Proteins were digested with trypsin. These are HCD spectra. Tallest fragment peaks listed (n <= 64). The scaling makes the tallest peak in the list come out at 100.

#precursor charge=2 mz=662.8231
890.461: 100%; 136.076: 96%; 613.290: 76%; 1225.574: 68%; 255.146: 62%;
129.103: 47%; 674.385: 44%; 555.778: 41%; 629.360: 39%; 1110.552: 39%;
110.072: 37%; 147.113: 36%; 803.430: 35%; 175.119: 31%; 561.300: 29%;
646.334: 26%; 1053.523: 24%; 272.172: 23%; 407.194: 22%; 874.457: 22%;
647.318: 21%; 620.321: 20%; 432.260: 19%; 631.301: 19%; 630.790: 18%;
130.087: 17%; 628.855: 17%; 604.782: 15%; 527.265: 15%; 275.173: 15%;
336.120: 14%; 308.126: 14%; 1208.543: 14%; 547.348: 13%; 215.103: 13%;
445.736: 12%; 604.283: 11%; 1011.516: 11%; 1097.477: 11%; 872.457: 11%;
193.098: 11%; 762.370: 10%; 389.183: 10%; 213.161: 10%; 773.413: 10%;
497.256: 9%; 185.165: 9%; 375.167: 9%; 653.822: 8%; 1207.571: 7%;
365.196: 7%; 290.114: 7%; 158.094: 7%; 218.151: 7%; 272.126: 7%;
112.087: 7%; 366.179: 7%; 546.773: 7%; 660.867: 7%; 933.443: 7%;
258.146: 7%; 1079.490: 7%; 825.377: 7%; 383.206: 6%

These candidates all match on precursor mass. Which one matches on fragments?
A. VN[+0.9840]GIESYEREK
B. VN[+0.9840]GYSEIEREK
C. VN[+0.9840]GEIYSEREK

The answer is VN[+0.9840]GYSEIEREK, option B.

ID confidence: 99%
Peak assignments:
| m/z | ion |
|---|---|
| 147.11 | y1 +K |
| 432.26 | y3 +RE |
| 561.30 | y4 +E |
| 674.39 | y5 +I |
| 803.43 | y6 +E |
| 890.46 | y7 +S |
| 445.74 | y7++ |
| 1053.52 | y8 +Y |
| 527.27 | y8++ |
| 1110.55 | y9 +G |
| 555.78 | y9++ |
| 1225.57 | y10 +N[+0.9840] |
| 613.29 | y10++ |
| 215.10 | b2 +VN[+0.9840] |
| 272.13 | b3 +G |
| 129.10 | y1-H2O |
| 130.09 | y1-NH3 |
| 258.15 | y2-H2O |
| 872.46 | y7-H2O |
| 546.77 | y9-H2O++ |
| 1207.57 | y10-H2O |
| 1208.54 | y10-NH3 |
| 604.28 | y10-H2O++ |
| 604.78 | y10-NH3++ |
| 653.82 | p-H2O++ |
| 290.11 | int. GYS-H2O |
| 308.13 | int. GYS |
| 336.12 | int. N[+0.9840]GY |
| 112.09 | immonium R-NH3 |
| 136.08 | immonium Y |